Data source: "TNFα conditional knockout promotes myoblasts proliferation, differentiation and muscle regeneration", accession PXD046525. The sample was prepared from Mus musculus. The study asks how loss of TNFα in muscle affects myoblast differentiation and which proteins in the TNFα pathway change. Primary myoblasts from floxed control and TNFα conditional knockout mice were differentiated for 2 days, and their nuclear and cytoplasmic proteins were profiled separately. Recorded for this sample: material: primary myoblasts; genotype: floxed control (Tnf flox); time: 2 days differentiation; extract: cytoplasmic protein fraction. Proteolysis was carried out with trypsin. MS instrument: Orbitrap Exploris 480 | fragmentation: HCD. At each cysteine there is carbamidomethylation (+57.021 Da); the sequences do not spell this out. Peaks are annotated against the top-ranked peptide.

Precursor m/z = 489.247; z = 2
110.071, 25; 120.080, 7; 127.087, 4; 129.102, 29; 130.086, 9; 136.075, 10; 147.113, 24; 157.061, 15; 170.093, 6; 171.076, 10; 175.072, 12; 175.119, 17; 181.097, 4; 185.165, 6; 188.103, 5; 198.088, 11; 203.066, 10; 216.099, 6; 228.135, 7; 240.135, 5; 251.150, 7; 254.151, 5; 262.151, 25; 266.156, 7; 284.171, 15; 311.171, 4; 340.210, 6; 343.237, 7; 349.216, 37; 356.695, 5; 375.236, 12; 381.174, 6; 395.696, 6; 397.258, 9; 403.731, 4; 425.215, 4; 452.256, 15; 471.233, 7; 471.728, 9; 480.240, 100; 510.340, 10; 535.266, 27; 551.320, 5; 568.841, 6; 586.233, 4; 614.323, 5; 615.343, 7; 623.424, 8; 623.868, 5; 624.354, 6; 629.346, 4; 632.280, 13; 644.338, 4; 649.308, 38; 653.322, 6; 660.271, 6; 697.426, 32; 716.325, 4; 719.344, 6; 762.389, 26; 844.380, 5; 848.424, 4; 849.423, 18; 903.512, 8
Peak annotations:
175.119  y1
188.103  a2
198.088  b2-H2O
216.099  b2
228.135  internal-LN
262.151  y2
311.171  b3-H2O
375.236  y3
425.215  y7 2+
480.240  p-H2O 2+
535.266  y4
586.233  b5-NH3
632.280  y5-NH3
649.308  y5
762.389  y6
849.423  y7
Peptide call: QSLNCLSR
Probability: 0.99
Other candidates: -
Modified residues: only the fixed ones
Molecular formula: C38H68N14O14S
Calculated monoisotopic mass: 976.4760 Da
Bonds covered: 7 of 7
From protein: Glutathione S-transferase LANCL1 (Lancl1, O89112)
Residues: 94-101
Order taken from the database: none
Likely co-fragmented peptide: SDQKQEQLLLHK (3+), giving y1 147.113, b2 203.066, y2 284.171, y3 397.258, y4 510.340, y5 623.424, b6 716.325, b7 844.380